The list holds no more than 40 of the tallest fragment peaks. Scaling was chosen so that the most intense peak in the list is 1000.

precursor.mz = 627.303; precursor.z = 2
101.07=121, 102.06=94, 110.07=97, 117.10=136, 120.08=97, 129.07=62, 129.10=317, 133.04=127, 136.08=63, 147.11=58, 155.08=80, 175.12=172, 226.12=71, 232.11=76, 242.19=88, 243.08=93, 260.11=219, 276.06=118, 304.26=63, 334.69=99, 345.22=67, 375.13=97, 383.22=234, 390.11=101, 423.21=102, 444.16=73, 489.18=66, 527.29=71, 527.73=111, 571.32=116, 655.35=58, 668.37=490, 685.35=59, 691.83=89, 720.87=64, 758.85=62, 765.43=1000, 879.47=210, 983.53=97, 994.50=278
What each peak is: imm. E at 102.06, imm. C(cam) at 133.04, y1 at 175.12, a2 at 232.11, b2 at 260.11, int(C(+57.02)D) at 276.06, y6++ at 334.69, y3 at 345.22, b3 at 375.13, y7++ at 383.22, int(C(+57.02)DN) at 390.11, b4 at 489.18, y5 at 571.32, y6 at 668.37, y7 at 765.43, y8 at 879.47, y9 at 994.50
Match: VC(+57.02)DNPPPEAVR
Reliability: very high
Modifications: carbamidomethylation on C2 | Molecular formula: C52H84N16O18S | Monoisotopic mass: 1252.5870 Da | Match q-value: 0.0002

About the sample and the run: Material from Toxoplasma gondii GT1 was analysed. Sample conditions: material: tachyzoites. The proteins were cleaved with trypsin. Spectrometer: Q Exactive.